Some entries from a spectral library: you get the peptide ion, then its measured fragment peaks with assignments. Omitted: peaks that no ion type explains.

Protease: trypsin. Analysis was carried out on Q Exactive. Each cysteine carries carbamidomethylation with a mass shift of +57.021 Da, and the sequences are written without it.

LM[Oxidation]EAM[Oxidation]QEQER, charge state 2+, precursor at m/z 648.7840
175.1192	54	y1
197.1288	56	b2-CH4SO
261.1261	48	b2
287.1352	12	y2-NH3
304.1606	13	y2
326.1707	18	b3-CH4SO
415.1930	13	y3-NH3
432.2188	48	y3
561.2625	51	y4
672.2939	20	y5-NH3
689.3203	17	y5
772.3538	100	y6-CH4SO
843.3965	98	y7-CH4SO
907.3960	23	y7
1036.4365	70	y8
Reliability: 0.99